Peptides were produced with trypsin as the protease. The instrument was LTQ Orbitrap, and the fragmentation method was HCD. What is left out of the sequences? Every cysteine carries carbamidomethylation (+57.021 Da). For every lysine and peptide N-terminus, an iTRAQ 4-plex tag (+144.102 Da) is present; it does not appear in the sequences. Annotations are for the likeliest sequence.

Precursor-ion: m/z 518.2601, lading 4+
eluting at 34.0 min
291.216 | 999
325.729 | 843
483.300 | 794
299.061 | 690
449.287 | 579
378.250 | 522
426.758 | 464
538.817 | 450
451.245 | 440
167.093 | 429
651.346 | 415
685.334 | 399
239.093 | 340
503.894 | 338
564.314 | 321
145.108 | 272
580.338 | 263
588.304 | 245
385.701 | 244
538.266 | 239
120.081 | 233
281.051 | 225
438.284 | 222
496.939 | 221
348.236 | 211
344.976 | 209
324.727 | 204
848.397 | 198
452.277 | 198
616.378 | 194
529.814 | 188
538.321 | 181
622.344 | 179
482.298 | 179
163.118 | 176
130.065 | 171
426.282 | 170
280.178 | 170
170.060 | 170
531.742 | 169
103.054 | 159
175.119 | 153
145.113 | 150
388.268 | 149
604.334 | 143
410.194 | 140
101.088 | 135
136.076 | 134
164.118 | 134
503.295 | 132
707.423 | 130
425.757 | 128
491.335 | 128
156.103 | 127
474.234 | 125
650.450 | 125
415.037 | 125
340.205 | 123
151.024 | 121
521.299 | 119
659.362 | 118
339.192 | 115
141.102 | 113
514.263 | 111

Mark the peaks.
y1 291.216, y2 378.250, y3 449.287, y4 564.314, y5 651.346, b3 538.266, b4 685.334, b5 848.397, y6-H2O 2+ 385.701, a1 280.178, Imm-F 120.081, Imm-Y 136.076

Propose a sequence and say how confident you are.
{"YTEFYHVPTHSDASK": 0.99}